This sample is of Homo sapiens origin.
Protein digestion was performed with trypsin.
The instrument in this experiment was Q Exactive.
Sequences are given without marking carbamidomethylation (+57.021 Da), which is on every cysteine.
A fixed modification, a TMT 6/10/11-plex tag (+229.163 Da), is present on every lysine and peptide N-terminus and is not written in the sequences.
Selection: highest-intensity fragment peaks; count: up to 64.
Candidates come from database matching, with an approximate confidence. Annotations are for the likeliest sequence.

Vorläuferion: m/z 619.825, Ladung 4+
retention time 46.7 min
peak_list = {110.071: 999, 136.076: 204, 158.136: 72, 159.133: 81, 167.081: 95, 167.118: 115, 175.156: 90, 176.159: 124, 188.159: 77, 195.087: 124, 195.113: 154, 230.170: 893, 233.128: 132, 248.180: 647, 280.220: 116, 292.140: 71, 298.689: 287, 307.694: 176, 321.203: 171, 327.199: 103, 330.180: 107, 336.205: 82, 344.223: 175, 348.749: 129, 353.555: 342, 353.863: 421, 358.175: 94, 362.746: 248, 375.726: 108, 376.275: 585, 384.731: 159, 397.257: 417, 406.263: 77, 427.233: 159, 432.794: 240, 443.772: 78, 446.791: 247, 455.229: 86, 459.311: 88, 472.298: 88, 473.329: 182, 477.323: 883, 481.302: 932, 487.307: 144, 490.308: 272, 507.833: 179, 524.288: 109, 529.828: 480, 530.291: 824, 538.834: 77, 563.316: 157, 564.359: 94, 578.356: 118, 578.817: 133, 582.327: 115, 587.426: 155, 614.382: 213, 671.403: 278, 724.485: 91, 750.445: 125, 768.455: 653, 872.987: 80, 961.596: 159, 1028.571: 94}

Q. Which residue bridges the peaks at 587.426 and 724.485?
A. For a gap of 137.059, the match is histidine (H), with residue mass 137.059.

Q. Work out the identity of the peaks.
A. {"y1": 376.28, "y2": 477.32, "y3": 614.38, "y3++": 307.69, "y4": 671.40, "y4++": 336.21, "y5": 768.46, "y5++": 384.73, "y7": 1028.57, "y8++": 563.32, "b1": 587.43, "b2": 724.49, "b2++": 362.75, "y2-H2O": 459.31, "y3-H2O++": 298.69, "y4-H2O++": 327.20, "y5-H2O": 750.45, "y5-H2O++": 375.73, "b3-H3PO4++": 397.26, "b4-H3PO4++": 446.79, "b5-H3PO4++": 530.29, "b6-H3PO4++": 578.82, "int(PP-CO)": 167.12, "int(GH)": 195.09, "int(PP)": 195.11, "int(PGH)": 292.14, "int(PPY)": 358.18, "int(PPPY)": 455.23, "imm H": 110.07, "imm Y": 136.08, "tag ion": 230.17}

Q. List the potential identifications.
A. KHS(ph)VS(ph)PPPPYPGHTK 99%

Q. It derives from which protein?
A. Transmembrane gamma-carboxyglutamic acid protein 4 (PRRG4, Q9BZD6), residues 198 to 212.

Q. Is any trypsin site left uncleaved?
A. 1, C-terminal to K1.

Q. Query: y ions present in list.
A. y1, y2, y3, y4, y5, y7 and y8.